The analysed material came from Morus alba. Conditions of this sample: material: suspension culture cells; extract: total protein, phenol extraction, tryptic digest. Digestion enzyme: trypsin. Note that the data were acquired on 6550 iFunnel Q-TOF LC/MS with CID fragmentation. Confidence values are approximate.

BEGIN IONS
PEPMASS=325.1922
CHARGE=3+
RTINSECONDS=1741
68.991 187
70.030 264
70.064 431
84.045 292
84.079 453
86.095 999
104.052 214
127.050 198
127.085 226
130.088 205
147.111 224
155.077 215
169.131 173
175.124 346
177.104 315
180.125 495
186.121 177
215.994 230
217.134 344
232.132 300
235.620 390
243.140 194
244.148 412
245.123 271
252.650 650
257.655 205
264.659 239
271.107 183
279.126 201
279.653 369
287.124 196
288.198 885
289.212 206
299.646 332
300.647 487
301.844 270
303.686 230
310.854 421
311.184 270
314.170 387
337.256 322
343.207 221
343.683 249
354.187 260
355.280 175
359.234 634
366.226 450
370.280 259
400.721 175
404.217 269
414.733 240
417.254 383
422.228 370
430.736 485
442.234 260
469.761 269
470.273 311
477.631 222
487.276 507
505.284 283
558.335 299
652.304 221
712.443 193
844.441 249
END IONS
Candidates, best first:
1. IMK(carb)AQALR 80%
Precursor neutral mass: 972.555 Da
Matched peaks:
ion	m/z
imm Q-NH3	84.045
imm L/I	86.095
imm M	104.052
y3++	180.125
a2	217.134
b4-NH3++	235.620
y4++	244.148
y2	288.198
b5-NH3++	299.646
b6++	343.683
y3	359.234
y7-NH3++	422.228
y7++	430.736
int(K(carb)AQA)	442.234
y4-NH3	470.273
b4	487.276
y5	558.335